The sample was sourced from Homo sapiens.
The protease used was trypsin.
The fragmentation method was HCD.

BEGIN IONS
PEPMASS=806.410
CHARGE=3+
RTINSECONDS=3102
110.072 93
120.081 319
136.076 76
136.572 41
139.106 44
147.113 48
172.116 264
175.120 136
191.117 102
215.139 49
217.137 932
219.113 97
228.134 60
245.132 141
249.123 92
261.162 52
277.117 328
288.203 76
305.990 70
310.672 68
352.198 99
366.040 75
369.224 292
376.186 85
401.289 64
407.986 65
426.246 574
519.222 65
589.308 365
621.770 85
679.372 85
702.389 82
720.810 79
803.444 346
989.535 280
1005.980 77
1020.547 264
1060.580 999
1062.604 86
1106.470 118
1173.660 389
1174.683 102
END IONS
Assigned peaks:
* 175.120 = y1
* 369.224 = y3
* 426.246 = y4
* 589.308 = y5
* 702.389 = y6
* 803.444 = y7
* 989.535 = y9
* 1060.580 = y10
* 1173.660 = y11
* 245.132 = b2
* 352.198 = y3-NH3
* 217.137 = a2
* 215.139 = int(TL)
* 249.123 = int(FE-CO)
* 261.162 = int(IF)
* 277.117 = int(FE)
* 376.186 = int(FEV)
* 110.072 = immonium H
* 120.081 = immonium F
* 136.076 = immonium Y
Ranked matches:
  MIFEVMQNNHIASVTLYGPPR [confident]
Mods: none | Calculated mass: 2416.2032 Da | Matched intensity: 74% | Protein: Phagosome assembly factor 1 (PHAF1, Q9BSU1) | Protein's organism: Homo sapiens | Measured neutral mass: 2416.208 Da